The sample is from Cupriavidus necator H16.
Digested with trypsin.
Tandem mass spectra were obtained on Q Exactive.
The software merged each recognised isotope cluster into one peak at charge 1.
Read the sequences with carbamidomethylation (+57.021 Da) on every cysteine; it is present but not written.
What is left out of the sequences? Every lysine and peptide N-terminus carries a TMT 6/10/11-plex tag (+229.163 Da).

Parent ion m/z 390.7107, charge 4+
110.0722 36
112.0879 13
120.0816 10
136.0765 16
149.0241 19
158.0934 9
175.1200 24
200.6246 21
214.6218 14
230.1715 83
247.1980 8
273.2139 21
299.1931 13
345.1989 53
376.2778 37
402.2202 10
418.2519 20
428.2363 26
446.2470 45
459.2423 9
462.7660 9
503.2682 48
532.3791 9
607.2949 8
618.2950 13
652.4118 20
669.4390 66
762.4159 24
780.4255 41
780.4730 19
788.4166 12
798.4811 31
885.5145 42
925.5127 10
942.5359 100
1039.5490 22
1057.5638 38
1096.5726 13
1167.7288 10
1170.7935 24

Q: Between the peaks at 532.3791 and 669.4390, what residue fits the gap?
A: Peak-to-peak difference 137.0599; matches histidine (H), residue mass 137.0589.

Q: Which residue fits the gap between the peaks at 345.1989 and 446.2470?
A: Between the peaks lies a gap of 101.0481, matching threonine (T), for which the residue mass is 101.0477.

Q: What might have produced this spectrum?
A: DTGDGSEHRK [confident]

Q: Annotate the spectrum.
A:
376.28,y1
532.38,y2
669.44,y3
798.48,y4
885.51,y5
942.54,y6
1057.56,y7
345.20,b1
446.25,b2
503.27,b3
618.30,b4
652.41,y3-NH3
780.47,y4-H2O
925.51,y6-NH3
462.77,y6-H2O++
1039.55,y7-H2O
1096.57,y8-H2O
428.24,b2-H2O
418.25,a2
110.07,imm H
112.09,imm R-NH3
230.17,tag ion

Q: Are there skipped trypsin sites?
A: Cleavage did not occur after R9; the total is 1.

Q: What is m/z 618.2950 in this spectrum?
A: m/z 618.2950 is assigned as b4, that is, the first 4 residues (DTGD), charge 1+.